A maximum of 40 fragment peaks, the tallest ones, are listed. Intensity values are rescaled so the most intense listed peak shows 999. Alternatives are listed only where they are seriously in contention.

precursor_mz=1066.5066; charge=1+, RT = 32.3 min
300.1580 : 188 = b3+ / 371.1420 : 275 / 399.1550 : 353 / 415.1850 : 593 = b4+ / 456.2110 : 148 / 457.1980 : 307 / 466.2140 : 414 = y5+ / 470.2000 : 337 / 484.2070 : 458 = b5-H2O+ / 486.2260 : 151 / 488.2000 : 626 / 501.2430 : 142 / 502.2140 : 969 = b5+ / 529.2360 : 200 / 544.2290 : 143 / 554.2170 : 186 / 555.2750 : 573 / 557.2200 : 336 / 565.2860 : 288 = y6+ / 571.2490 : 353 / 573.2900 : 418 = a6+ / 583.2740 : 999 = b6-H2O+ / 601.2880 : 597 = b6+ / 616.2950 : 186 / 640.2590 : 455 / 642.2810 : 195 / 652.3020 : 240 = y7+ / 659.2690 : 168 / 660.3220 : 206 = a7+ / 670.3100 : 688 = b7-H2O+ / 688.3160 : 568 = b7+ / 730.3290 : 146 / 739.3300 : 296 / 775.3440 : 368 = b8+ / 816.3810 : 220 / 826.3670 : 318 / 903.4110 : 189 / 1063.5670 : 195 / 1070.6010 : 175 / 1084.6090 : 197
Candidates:
* ALDDSVSSSSV (firm)
Chemical formula: C42H71N11O21
Calculated monoisotopic mass: 1065.4826 Da
Matched intensity: 50%
Bond coverage: 6 of 10
Stretches of unproven order: A1-D3, S9-V11

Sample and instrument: Sample source (organism): Homo sapiens. Experimental condition: material: pancreatic islets; clinical group: non-diabetic donor; treatment: none (untreated); extract: HLA class I-bound peptides (W6/32 immunoprecipitation). The peptides were not produced by a protease digestion step. Acquired on timsTOF SCP.